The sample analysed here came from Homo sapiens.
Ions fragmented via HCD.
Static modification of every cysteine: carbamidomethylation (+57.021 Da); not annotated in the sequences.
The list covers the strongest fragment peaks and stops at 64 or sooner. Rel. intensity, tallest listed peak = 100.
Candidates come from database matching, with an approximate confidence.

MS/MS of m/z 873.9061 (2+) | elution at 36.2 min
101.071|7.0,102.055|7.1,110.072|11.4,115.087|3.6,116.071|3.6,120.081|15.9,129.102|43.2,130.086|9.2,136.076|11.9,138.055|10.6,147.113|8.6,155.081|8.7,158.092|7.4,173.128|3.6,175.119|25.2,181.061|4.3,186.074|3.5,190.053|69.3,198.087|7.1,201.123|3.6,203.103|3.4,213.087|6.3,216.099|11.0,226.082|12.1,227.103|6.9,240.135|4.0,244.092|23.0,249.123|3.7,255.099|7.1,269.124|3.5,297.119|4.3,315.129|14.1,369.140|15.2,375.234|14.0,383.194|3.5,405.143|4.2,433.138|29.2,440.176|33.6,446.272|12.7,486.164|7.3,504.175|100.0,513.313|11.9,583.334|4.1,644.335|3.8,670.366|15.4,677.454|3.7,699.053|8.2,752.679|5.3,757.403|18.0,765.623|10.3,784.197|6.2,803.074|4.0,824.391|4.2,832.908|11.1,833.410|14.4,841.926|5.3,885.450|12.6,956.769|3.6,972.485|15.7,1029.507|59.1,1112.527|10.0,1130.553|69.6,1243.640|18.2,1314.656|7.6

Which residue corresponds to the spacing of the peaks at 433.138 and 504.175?
Gap of 71.037 observed, consistent with residue mass 71.037 for alanine (A).

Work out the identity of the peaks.
immonium Q 101.071 | immonium E 102.055 | immonium H 110.072 | y1-NH3 158.092 | internal-SL-CO 173.128 | y1 175.119 | b1 190.053 | internal-SQ-H2O 198.087 | internal-SL 201.123 | internal-SQ 216.099 | internal-EN-H2O 226.082 | internal-EN 244.092 | b2-CH4SO 255.099 | internal-ENA-H2O 297.119 | internal-ENA 315.129 | b3-CH4SO 369.140 | y3 375.234 | a3 405.143 | b3 433.138 | b4-CH4SO 440.176 | y4 446.272 | b4-H2O 486.164 | b4 504.175 | y5 583.334 | y6 670.366 | y8 885.450 | y9 972.485 | y10 1029.507 | y11 1130.553 | y12 1243.640

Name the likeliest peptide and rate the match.
(ac)-M(ox)ENALTGSQSSHASLR
Chance of being right: 99%
Close rivals: none close

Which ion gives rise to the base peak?
m/z 504.175: b4, the first 4 residues (MENA), charge 1+.